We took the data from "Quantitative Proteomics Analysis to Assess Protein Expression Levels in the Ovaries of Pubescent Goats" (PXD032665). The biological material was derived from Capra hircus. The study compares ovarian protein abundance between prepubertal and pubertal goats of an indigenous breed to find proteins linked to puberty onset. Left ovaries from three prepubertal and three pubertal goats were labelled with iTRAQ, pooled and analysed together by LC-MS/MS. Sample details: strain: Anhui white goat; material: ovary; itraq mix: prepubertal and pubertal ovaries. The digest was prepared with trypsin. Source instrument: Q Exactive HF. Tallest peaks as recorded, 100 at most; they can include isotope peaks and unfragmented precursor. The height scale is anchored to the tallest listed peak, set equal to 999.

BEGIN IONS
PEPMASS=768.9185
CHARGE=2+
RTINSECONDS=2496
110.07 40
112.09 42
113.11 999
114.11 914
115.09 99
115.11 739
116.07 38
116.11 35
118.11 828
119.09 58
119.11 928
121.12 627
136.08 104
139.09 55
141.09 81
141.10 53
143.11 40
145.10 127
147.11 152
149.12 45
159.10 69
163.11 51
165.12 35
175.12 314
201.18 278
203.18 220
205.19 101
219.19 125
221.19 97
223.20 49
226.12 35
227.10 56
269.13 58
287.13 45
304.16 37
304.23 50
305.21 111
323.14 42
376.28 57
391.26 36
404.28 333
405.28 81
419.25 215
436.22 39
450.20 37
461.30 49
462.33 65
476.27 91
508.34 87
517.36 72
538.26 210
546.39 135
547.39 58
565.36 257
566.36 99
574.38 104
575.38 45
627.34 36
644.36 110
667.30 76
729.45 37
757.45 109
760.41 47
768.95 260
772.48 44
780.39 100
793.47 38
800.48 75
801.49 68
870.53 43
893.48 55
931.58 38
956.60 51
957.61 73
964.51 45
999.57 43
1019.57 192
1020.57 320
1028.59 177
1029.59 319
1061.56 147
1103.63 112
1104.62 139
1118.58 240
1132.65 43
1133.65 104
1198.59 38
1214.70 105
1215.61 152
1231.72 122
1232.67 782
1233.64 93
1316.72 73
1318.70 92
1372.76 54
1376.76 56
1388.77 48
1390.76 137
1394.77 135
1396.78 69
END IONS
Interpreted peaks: 112.09 immonium R-NH3, 113.11 reporter, 114.11 reporter, 115.11 reporter, 116.11 reporter, 118.11 reporter, 119.11 reporter, 121.12 reporter, 136.08 immonium Y, 175.12 y1, 226.12 internal GPA, 287.13 y2-NH3, 304.16 y2, 391.26 a1, 419.25 b1, 450.20 y3-NH3, 476.27 b2, 538.26 y4, 627.34 b4-NH3, 644.36 b4, 667.30 y5, 757.45 b5, 760.41 prec-NH3 2+, 780.39 y6, 870.53 b6, 893.48 y7, 964.51 y8, 999.57 b7, 1061.56 y9, 1118.58 y10
Proposed sequence: [+304.2054]-NGPALLEAYER - 99%
PTMs: an iTRAQ 8-plex tag on the N-terminus
Chemical formula: C61[13C]7H109N18[15N]O21
Calculated mass: 1535.8251 Da
Error: -1.7 ppm
Matched intensity: 49%
Bonds covered: 9 of 10